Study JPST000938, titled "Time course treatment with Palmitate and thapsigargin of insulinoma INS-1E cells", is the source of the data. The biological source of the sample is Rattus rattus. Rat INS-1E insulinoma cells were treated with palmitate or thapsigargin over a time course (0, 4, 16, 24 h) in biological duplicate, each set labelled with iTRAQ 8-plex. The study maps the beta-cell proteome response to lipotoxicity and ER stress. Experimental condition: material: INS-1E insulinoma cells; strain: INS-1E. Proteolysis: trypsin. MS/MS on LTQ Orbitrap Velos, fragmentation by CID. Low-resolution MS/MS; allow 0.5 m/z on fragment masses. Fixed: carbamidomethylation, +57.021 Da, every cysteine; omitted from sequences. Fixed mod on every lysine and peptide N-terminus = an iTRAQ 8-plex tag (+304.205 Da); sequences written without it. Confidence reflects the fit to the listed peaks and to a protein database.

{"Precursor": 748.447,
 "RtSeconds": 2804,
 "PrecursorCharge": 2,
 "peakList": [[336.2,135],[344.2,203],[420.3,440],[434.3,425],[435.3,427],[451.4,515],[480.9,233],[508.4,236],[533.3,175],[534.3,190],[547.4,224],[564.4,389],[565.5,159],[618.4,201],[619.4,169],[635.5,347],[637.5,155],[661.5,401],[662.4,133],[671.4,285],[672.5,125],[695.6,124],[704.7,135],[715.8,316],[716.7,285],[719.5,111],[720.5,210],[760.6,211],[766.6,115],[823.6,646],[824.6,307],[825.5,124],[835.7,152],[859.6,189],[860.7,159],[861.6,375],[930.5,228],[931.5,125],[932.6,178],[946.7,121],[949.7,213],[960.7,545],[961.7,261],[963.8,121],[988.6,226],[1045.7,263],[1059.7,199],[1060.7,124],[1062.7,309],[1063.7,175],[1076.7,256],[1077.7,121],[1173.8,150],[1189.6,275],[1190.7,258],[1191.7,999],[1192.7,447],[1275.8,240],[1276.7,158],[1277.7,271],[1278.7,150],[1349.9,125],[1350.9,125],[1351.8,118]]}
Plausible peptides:
* DIQVVEGK, 99%
Theoretical neutral mass: 1494.8867 Da
Intensity explained: 28%
Bonds covered: 7 of 7
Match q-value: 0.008
Source protein: NudC domain-containing protein 1 (Nudcd1, A0A9K3Y8F7)
Position in protein: 314-321
Measured neutral mass: 1494.879 Da
Order not fixed by the main ion series: none
Peaks accounted for: b1 at 420.3 | y1-NH3 at 434.3 | y1 at 451.4 | y2 at 508.4 | b2 at 533.3 | y3 at 637.5 | b3 at 661.5 | b3 isotope at 662.4 | y4-NH3 at 719.5 | b4 at 760.6 | y5 at 835.7 | b5 at 859.6 | y6 at 963.8 | b6 at 988.6 | b7 at 1045.7 | y7-NH3 at 1059.7 | y7-NH3 isotope at 1060.7 | y7 at 1076.7 | y7 isotope at 1077.7